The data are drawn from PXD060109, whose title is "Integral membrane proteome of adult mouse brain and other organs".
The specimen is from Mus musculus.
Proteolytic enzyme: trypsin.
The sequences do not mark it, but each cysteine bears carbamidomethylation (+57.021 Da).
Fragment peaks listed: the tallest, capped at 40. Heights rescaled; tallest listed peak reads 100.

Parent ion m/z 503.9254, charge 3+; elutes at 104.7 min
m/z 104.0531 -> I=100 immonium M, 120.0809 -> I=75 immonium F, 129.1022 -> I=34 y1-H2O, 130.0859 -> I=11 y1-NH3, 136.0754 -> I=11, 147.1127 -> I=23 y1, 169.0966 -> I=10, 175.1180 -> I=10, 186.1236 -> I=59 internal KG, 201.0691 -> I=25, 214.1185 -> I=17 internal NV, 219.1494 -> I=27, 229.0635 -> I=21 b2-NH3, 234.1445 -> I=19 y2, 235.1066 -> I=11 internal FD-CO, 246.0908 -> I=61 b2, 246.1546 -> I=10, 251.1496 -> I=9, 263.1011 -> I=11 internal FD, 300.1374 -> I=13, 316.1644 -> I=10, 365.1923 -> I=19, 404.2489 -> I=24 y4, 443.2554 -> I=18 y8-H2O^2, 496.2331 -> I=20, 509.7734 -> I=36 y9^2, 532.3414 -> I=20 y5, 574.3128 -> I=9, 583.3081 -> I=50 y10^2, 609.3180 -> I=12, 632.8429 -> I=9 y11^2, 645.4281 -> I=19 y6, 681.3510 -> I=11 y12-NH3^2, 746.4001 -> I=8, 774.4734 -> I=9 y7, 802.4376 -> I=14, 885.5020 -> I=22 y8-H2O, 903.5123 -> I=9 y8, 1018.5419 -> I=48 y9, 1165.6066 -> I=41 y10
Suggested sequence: MNVFDT(fo)ELKGLSK (strong, 90%)
Monoisotopic mass: 1508.7545 Da
Precursor mass error: -0.1 ppm
Intensity explained: 79%
Bonds covered: 10 of 12
From protein: Sarcoplasmic/endoplasmic reticulum calcium ATPase 2 (Atp2a2, O55143)
Residues: 452-464
Organism: Mus musculus
Measured neutral mass: 1508.754 Da
Order not fixed by the main ion series: M1-N2, G10-L11